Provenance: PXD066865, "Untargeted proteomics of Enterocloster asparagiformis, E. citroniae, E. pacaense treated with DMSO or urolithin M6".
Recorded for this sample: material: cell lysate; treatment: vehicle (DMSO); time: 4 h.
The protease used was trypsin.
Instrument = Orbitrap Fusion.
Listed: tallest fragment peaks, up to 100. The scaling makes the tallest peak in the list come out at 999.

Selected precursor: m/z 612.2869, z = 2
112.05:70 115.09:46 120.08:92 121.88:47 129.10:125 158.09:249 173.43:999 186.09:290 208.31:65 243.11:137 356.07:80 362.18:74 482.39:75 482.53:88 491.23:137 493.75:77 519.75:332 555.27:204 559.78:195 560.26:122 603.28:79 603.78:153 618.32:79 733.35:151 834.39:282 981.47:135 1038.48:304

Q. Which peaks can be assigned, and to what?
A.
618.32  y5
733.35  y6 +D
834.39  y7 +T
981.47  y8 +F
1038.48  y9 +G
519.75  y9^2
555.27  y10^2 +A
186.09  b2 +NA
243.11  b3 +G
491.23  b5 +FT
129.10  y1-H2O
158.09  a2
603.28  p-H2O^2
603.78  p-NH3^2
120.08  imm F

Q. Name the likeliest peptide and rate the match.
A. NAGFTDEERGK - 99%

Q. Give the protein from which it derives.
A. Exodeoxyribonuclease-3 (ABID13_001775, A0ABV2FVU2, Enterocloster citroniae), residues 164 to 174; number of other genes with the same peptide: 3.

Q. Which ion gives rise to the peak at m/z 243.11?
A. Peak m/z 243.11 -> b3: the first 3 residues (NAG), charge 1+.